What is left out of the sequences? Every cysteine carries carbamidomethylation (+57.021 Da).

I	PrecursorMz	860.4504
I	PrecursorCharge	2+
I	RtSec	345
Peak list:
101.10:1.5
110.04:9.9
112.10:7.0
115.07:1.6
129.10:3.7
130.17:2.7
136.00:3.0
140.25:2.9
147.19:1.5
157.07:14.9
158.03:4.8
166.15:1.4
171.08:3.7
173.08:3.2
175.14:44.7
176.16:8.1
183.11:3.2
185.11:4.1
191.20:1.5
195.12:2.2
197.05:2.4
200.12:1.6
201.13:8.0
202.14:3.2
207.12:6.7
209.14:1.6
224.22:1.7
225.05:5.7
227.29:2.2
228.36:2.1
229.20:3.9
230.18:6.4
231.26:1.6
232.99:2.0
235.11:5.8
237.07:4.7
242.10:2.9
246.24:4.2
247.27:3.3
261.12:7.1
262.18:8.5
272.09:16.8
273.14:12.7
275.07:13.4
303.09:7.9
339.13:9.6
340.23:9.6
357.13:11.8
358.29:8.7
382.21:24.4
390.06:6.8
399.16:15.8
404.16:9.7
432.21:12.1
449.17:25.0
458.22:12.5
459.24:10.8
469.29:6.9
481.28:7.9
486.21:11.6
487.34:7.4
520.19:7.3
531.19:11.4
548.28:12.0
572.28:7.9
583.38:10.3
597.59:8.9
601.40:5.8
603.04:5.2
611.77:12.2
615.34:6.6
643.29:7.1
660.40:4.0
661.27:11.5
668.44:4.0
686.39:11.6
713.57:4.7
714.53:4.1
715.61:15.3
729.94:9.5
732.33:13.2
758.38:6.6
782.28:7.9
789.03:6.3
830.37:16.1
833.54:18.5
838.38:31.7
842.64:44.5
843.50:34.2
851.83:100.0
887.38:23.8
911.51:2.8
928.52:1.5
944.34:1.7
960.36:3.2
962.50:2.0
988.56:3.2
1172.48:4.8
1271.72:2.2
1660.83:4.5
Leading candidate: RYEVPLETPHVHSR
Reliability: confident
Not ruled out: none in contention
Observed mass: 1718.886 Da
Fragment ions:
y1 175.14
y2 262.18
y3 399.16
y6 732.33
y7 833.54
y8 962.50
y10 1172.48
y11 1271.72
y13 2+ 782.28
b3 449.17
b4 548.28
b6 758.38
b7 887.38
b8 988.56
b10 2+ 611.77
b11 2+ 661.27
b12 2+ 729.94
y1-H2O 157.07
y3-NH3 382.21
y4-NH3 481.28
y8-H2O 944.34
b2-NH3 303.09
b3-NH3 432.21
b4-NH3 531.19
a1 129.10
a4 520.19
precursor-H2O 2+ 851.83
H immonium 110.04
Y immonium 136.00

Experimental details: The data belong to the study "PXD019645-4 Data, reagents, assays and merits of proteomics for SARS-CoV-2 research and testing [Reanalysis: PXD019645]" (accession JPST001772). The sample was digested using trypsin. Acquired on Orbitrap Fusion Lumos. Fragments were measured at unit resolution, so match them within 0.5 m/z.